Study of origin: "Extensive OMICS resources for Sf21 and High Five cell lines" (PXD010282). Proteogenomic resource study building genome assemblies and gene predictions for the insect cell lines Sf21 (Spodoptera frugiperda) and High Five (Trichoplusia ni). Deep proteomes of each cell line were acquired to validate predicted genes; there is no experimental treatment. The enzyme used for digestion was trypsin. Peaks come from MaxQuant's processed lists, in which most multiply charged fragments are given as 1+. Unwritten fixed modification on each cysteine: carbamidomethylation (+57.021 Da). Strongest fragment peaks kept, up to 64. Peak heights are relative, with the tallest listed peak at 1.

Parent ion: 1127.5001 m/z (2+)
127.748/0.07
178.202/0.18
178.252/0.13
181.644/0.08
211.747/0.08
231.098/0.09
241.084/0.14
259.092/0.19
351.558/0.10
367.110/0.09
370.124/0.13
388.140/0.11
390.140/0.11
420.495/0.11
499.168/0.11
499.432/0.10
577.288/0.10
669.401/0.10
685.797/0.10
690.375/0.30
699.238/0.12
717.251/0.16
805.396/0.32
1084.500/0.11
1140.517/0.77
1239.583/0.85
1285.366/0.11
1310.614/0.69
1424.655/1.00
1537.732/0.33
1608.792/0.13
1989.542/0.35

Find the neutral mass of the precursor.
It comes to 2252.986 Da, via (m/z − 1.00728) × 2.

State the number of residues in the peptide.
20 residues.

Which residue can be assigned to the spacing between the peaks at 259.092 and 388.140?
Measured gap 129.048 versus residue mass 129.043: a match to glutamate (E).

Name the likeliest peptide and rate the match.
EEEEEALNAVGYDDIGGCRK [99%]

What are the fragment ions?
577.288 is y5; 690.375 is y6; 805.396 is y7; 1140.517 is y10; 1239.583 is y11; 1310.614 is y12; 1424.655 is y13; 1537.732 is y14; 1608.792 is y15; 259.092 is b2; 388.140 is b3; 717.251 is b6; 241.084 is b2-H2O; 370.124 is b3-H2O; 499.168 is b4-H2O; 699.238 is b6-H2O; 231.098 is a2

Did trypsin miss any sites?
n = 1; after R19.